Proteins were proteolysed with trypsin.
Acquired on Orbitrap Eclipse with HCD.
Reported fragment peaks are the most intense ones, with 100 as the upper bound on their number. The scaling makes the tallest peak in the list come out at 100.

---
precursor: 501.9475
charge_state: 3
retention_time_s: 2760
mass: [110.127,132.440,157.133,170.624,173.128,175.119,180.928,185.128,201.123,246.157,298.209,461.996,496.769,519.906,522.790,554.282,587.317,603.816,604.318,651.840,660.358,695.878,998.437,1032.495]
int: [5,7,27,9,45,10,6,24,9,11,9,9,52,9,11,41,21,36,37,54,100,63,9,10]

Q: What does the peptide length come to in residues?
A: It contains 14 residues.

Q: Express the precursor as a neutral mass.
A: 1502.821 Da, i.e. (m/z − 1.00728) × 3.

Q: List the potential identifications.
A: LALVDFGSREAVAR
Conf.: almost certain

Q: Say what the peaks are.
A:
y12++	660.358
y13++	695.878
y12-NH3++	651.840
y9++	496.769
y10++	554.282
y11++ iso1	604.318
y11++	603.816
a2+	157.133
b2+	185.128
y2+	246.157
y1+	175.119

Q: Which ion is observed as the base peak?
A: m/z 660.358 is due to y12++, that is, the last 12 residues (LVDFGSREAVAR), charge 2+.

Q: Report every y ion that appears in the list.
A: y1, y2, y9, y10, y11, y12 and y13.

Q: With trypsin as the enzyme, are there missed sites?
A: Count: 1. Location: after R9.

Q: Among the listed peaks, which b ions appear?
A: b2.